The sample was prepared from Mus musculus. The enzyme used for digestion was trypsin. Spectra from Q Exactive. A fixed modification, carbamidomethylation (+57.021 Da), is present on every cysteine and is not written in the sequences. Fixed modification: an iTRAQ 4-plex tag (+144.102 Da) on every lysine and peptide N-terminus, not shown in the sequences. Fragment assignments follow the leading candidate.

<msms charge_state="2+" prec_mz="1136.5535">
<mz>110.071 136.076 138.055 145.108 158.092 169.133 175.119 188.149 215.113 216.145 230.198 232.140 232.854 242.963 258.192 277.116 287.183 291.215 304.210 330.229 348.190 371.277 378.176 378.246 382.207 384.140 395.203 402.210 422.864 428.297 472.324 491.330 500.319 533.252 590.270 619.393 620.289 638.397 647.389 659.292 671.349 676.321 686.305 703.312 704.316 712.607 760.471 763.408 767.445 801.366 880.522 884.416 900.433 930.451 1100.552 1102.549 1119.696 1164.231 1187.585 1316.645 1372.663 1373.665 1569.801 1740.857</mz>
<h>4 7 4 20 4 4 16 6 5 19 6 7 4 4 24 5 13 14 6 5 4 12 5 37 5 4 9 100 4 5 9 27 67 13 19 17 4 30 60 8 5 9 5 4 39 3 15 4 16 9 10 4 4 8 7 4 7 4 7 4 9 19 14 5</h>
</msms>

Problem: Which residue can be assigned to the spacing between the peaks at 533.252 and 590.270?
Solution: Taking the difference yields 57.018, in agreement with glycine (G), residue mass 57.021.

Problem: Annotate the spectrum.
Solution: 175.119 [y1]; 232.140 [y2]; 395.203 [y3]; 671.349 [y5]; 930.451 [y8]; 1100.552 [y10]; 1187.585 [y11]; 1372.663 [y13]; 216.145 [b1]; 287.183 [b2]; 402.210 [b3]; 533.252 [b4]; 590.270 [b5]; 704.316 [b6]; 801.366 [b7]; 900.433 [b8]; 158.092 [y1-NH3]; 215.113 [y2-NH3]; 378.176 [y3-NH3]; 686.305 [b6-H2O]; 188.149 [a1]; 676.321 [a6]; 348.190 [internal AYL]; 382.207 [internal PVGQ]; 136.076 [Imm-Y]; 145.108 [cleaved tag]

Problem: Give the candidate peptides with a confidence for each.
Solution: AADMGNPVGQSGLGMAYLYGR
Probability correct: 99%

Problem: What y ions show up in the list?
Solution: y1, y2, y3, y5, y8, y10, y11 and y13.

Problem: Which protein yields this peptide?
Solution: Protein sel-1 homolog 1 (Sel1l, Q9Z2G6), residues 437 to 457.